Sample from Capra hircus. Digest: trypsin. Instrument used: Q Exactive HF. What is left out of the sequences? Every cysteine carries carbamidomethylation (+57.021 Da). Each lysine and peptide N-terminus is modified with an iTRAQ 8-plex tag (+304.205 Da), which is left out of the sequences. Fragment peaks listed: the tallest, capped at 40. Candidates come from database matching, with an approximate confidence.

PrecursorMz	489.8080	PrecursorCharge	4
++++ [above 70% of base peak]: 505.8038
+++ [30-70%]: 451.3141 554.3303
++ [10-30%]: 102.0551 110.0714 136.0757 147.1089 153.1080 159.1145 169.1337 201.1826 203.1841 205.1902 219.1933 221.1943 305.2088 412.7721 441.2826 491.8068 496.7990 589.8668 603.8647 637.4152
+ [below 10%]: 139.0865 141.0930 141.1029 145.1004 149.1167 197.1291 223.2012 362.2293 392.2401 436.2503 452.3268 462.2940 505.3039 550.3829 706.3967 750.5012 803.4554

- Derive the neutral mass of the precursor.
  1955.203 Da, i.e. (m/z − 1.00728) × 4.

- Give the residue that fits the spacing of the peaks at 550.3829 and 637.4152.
  A gap of 87.0323 fits serine (S), residue mass 87.0320.

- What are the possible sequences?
  SKGEPVISVK
Confidence: secure

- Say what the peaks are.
  y1 at 451.3141, y2 at 550.3829, y3 at 637.4152, y4 at 750.5012, b1 at 392.2401, b2++ at 412.7721, b3++ at 441.2826, b4++ at 505.8038, b5++ at 554.3303, b6++ at 603.8647, b4-H2O++ at 496.7990, immonium E at 102.0551, cleaved tag at 305.2088